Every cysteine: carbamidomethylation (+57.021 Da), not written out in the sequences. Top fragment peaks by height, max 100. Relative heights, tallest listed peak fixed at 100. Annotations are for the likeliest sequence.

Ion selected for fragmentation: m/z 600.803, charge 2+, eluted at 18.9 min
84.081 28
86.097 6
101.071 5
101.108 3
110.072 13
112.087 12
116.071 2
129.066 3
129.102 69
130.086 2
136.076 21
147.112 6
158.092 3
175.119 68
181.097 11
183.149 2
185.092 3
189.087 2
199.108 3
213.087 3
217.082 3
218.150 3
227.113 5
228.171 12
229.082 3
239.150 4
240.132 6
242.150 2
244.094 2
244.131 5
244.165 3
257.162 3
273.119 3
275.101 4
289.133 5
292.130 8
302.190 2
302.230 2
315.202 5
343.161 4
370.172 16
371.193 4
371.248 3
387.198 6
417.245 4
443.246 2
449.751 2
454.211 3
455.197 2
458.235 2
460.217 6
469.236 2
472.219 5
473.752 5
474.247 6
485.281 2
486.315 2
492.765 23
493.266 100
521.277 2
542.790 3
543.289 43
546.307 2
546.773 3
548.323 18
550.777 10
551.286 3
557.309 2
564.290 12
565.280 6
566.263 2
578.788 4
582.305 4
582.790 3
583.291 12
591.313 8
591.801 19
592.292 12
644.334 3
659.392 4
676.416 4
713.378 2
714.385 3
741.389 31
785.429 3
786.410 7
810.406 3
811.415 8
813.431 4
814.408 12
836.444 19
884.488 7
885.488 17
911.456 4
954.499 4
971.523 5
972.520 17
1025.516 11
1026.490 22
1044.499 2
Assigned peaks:
| m/z | ion |
|---|---|
| 86.097 | imm(L/I) |
| 112.087 | imm(R-NH3) |
| 158.092 | y(1)-NH3 |
| 175.119 | y(1) |
| 273.119 | y(2)-NH3 |
| 370.172 | y(3)-NH3 |
| 371.193 | y(7)++ |
| 387.198 | y(3) |
| 460.217 | b(4) |
| 543.289 | y(10)++ |
| 557.309 | y(5) |
| 591.801 | p-H2O++ |
| 592.292 | p-NH3++ |
| 644.334 | y(6) |
| 741.389 | y(7) |
| 786.410 | a(8) |
| 814.408 | b(8) |
| 911.456 | b(9) |
| 1026.490 | b(10) |
Putative IDs:
#1 DSTRPSGIPDR 0.98
Modified residues: none; Theoretical neutral mass: 1199.5895 Da; Intensity explained: 31%; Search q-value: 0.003; Observed mass: 1199.591 Da; Peptide ends: one end was not made by the enzyme

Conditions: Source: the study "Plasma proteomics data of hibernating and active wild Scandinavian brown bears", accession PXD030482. This sample is of Ursus arctos arctos origin. EDTA plasma denatured with deoxycholate, reduced, alkylated, 50K MWCO filtration, permeate trypsin digested, StageTip desalted; nanoLC (C18, 60 min gradient) Q Exactive HF, data-dependent top-20 HCD, positive mode. Sample details: material: blood plasma (EDTA); extract: 50K MWCO filter permeate. Digest: trypsin. Mass spectrometer: Q Exactive HF. Fragmentation method: HCD.